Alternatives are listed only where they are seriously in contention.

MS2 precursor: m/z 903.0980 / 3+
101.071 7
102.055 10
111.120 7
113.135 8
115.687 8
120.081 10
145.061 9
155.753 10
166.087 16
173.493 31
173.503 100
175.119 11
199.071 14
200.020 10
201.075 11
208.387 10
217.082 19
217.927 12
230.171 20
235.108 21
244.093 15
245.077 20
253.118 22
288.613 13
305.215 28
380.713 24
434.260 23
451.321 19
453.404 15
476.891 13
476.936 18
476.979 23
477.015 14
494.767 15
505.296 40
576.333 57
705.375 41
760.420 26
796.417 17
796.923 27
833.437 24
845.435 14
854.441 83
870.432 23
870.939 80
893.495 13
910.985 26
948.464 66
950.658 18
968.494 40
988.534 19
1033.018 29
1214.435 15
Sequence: (tmtpro)-EAAEQDPDK(tmtpro)DIDESESSSF
Chance of being right: 99%
Modified residues: a TMTpro tag on the N-terminus and a TMTpro tag on K9 | Chemical formula: C101[13C]14H177N23[15N]4O47 | Calculated mass: 2706.2641 Da | Intensity explained: 55% | Cleavages seen: 13 of 18 | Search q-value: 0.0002 | Protein match: Crooked neck-like protein 1 (Crnkl1, P63154) | Residues: 672-690 | Species: Mus musculus | Residues whose order the peaks leave open: P7-K9, S14-S17
Interpreted peaks:
101.071 7 imm Q
102.055 10 imm E
111.120 7 unassigned
113.135 8 unassigned
115.687 8 unassigned
120.081 10 imm F
145.061 9 unassigned
155.753 10 unassigned
166.087 16 y1
173.493 31 unassigned
173.503 100 unassigned
175.119 11 unassigned
199.071 14 int. ES-H2O
200.020 10 unassigned
201.075 11 unassigned
208.387 10 unassigned
217.082 19 int. ES
217.927 12 unassigned
230.171 20 unassigned
235.108 21 y2-H2O
244.093 15 int. QD
245.077 20 int. DE
253.118 22 y2
288.613 13 unassigned
305.215 28 whole tag
380.713 24 unassigned
434.260 23 b1
451.321 19 unassigned
453.404 15 unassigned
476.891 13 unassigned
476.936 18 unassigned
476.979 23 unassigned
477.015 14 unassigned
494.767 15 unassigned
505.296 40 b2
576.333 57 b3
705.375 41 b4
760.420 26 int. DPDK(tmtpro)
796.417 17 unassigned
796.923 27 b9++
833.437 24 b5
845.435 14 b10-H2O++
854.441 83 b10++
870.432 23 unassigned
870.939 80 unassigned
893.495 13 unassigned
910.985 26 b11++
948.464 66 b6
950.658 18 unassigned
968.494 40 b12++
988.534 19 int. PDK(tmtpro)DID
1033.018 29 b13++
1214.435 15 unassigned

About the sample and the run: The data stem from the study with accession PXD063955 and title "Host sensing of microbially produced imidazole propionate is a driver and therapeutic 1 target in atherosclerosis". The sample was prepared from Mus musculus. Cells lysed in 2% SDS/TCEP buffer with protease and phosphatase inhibitors, boiled, clarified; protein digested and analysed by LC-MS/MS on an Orbitrap Fusion, likely isobaric-labelled multiplexes with peptide fractions. Proteins were digested with trypsin. The instrument was Orbitrap Fusion, and the fragmentation method was HCD.